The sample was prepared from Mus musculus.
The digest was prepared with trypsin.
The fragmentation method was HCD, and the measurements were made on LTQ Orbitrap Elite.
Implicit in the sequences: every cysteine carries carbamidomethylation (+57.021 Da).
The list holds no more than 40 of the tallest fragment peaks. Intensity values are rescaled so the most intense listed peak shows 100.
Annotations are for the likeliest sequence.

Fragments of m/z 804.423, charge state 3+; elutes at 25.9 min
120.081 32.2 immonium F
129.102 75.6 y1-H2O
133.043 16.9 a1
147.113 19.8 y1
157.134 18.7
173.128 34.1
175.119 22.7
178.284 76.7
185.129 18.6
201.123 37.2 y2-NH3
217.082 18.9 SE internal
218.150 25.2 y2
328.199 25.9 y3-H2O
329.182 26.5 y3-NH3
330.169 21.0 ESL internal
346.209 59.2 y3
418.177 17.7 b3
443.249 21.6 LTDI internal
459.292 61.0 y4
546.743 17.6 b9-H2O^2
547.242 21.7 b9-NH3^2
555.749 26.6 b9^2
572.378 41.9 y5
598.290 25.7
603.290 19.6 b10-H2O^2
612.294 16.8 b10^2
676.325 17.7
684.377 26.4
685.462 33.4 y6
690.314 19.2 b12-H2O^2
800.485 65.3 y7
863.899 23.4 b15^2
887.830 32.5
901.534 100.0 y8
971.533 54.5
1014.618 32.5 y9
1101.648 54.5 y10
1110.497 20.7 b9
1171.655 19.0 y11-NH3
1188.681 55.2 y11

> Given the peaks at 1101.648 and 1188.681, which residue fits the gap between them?
The observed gap, 87.033, agrees with the residue mass of serine (S), 87.032.

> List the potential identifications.
* CKEKFNSESLSSLTDILIQAK: 99%